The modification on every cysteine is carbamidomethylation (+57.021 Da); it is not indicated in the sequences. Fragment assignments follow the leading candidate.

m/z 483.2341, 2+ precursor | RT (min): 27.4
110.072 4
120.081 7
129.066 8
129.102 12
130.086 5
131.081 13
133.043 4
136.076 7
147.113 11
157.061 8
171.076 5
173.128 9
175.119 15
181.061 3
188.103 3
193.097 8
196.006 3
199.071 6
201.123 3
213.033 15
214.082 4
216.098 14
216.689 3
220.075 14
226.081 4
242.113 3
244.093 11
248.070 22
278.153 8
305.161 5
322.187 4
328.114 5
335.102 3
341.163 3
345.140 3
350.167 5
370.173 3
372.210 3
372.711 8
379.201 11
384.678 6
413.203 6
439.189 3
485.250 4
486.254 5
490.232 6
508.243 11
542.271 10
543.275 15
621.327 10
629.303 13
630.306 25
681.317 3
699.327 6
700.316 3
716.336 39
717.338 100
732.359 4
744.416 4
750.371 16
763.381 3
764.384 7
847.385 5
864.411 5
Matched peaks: 147.113 [y1], 278.153 [y2], 379.201 [y3], 508.243 [y4], 621.327 [y5], 750.371 [y6], 864.411 [y7], 216.098 [b2], 345.140 [b3], 129.102 [y1-18], 130.086 [y1-17], 490.232 [y4-18], 732.359 [y6-18], 847.385 [y7-17], 199.071 [b2-17], 328.114 [b3-17], 188.103 [a2]
Sequence: TNELETMK
ID confidence: 0.99
Other candidates: nothing close
PTMs: none | Cleavages seen: 7 of 7 | Residues the ladder does not order: none

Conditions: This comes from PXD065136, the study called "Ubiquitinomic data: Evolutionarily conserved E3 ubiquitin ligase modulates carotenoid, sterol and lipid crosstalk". Sample: Phaffia rhodozyma. Conditions of this sample: strain: CBS 6938; material: cells; time: 12 h culture; extract: K-ε-GG ubiquitin remnant peptide enrichment. The peptides result from digestion with trypsin. MS2 spectra: HCD, acquired on Q Exactive HF-X.